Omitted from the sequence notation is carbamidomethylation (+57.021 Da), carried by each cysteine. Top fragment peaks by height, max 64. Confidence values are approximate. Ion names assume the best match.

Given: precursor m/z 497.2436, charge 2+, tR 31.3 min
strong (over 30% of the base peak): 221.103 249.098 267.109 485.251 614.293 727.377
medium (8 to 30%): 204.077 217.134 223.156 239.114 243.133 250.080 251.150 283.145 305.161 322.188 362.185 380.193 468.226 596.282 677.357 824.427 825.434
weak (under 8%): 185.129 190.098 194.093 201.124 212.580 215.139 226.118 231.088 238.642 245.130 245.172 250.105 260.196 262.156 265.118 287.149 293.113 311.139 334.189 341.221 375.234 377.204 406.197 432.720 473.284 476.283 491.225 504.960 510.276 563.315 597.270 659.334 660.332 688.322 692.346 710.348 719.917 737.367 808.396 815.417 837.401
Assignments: internal LE-CO = 215.139; internal HL-CO = 223.156; a2 = 239.114; internal LE = 243.133; b2-H2O = 249.098; internal HL = 251.150; internal EY-CO = 265.118; b2 = 267.109; internal YF-CO = 283.145; internal EY = 293.113; y2-NH3 = 305.161; internal YF = 311.139; y2 = 322.188; b3-H2O = 362.185; b3 = 380.193; internal LEY = 406.197; y6²⁺ = 432.720; y3-NH3 = 468.226; y3 = 485.251; b4-H2O = 491.225; y4-H2O = 596.282; y4-NH3 = 597.270; y4 = 614.293; y5-NH3 = 710.348; y5 = 727.377
Top candidate: EHLEYFR
Reliability: 99%
Modified residues: none | Mass error: +1.1 ppm | Backbone bonds with an ion: 5 of 6 | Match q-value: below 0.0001 | Observed mass: 992.473 Da

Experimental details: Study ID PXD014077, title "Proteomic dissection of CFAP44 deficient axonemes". This one is from Leishmania mexicana MHOM/GT/2001/U1103. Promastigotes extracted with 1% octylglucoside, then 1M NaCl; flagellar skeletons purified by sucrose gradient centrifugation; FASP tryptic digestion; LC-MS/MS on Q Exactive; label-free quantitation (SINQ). Recorded for this sample: strain: MHOM/GT/2001/U1103 Cas9 T7; material: flagellar skeletons (axonemes) of promastigotes; genotype: parental (Cas9 T7); extract: detergent- and salt-insoluble flagellar skeleton fraction. Proteins were digested with trypsin. Acquisition: HCD on Q Exactive.